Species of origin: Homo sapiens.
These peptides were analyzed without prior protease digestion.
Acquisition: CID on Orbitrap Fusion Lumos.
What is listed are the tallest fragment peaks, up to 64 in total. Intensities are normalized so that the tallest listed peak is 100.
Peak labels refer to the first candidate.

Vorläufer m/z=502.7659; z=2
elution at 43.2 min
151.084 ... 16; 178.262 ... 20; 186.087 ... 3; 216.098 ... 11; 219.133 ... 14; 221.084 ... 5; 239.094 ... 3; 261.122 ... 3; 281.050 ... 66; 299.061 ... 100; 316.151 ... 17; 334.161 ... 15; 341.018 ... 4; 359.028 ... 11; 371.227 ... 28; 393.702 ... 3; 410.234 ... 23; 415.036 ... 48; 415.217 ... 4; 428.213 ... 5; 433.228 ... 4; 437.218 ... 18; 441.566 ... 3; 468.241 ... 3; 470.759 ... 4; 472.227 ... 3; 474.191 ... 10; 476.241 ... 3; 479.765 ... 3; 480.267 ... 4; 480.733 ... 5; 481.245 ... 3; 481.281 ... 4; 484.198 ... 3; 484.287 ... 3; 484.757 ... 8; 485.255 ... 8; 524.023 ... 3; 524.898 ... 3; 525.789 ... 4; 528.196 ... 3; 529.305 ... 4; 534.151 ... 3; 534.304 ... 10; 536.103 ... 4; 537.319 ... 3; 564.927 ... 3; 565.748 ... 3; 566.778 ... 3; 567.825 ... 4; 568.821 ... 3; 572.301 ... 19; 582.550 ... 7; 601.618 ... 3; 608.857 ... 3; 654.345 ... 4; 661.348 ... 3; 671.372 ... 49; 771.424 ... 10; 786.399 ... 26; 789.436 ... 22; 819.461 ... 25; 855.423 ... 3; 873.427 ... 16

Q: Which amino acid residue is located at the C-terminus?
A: Leucine or isoleucine, L/I.

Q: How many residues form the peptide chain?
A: Residues: 9.

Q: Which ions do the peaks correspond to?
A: 219.133 -> y2 +SI; 334.161 -> y3 +D; 433.228 -> y4 +V; 789.436 -> y7 +KDI; 216.098 -> b2 +SQ; 572.301 -> b5 +KDI; 671.372 -> b6 +V; 786.399 -> b7 +D; 393.702 -> b7^2+; 873.427 -> b8 +S; 437.218 -> b8^2+; 316.151 -> y3-H2O; 415.217 -> y4-H2O; 771.424 -> y7-H2O; 654.345 -> b6-NH3; 855.423 -> b8-H2O; 428.213 -> b8-H2O^2+

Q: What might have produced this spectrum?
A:
1) SQKDIVDSI 99%

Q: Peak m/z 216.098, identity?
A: Identity of m/z 216.098: b2 - the first 2 residues (SQ), charge 1+.

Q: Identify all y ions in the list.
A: y2, y3, y4 and y7.

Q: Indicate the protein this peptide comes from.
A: Annexin A3 (ANXA3, P12429), residues 220 to 228.

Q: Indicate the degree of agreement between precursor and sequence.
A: Theoretical m/z 502.7666; mass error -1.3 ppm.